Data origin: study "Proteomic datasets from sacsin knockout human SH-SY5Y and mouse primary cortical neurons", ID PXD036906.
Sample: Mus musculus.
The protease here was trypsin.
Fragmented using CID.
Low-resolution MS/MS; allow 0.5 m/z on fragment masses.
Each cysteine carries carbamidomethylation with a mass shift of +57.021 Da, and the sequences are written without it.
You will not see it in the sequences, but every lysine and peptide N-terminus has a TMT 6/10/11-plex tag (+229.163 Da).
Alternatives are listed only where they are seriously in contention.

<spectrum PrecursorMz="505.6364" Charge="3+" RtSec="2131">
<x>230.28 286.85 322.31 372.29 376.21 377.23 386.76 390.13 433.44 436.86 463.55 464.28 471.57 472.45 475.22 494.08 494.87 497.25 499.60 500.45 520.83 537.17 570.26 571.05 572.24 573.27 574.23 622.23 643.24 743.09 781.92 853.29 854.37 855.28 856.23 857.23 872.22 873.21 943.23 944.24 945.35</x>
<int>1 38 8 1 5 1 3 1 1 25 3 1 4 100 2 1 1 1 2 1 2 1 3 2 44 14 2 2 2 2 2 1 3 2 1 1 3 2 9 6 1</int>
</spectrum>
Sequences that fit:
#1 AINSQEAPVK, probability 0.99
Modifications: only the fixed ones; Elemental formula: C61[13C]8H117N15[15N]2O20; Explained intensity: 89%; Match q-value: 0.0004; Protein: Huntingtin-interacting protein 1-related protein (Hip1r, Q9JKY5); Taxon: Mus musculus; Precursor neutral mass: 1513.887 Da; Order not shown by the fragments: A1-Q5
Labelled peaks: 286.85 y3^2+ | 322.31 y4^2+ | 376.21 y1 | 377.23 y1 isotope | 386.76 y5^2+ | 436.86 b6^2+ | 472.45 b7^2+ | 475.22 y2 | 499.60 precursor-18^3+ | 570.26 b9^2+ | 572.24 y3 | 573.27 y3 isotope | 643.24 y4 | 854.37 b6-18 | 855.28 b6-18 isotope | 872.22 b6 | 873.21 b6 isotope | 943.23 b7 | 944.24 b7 isotope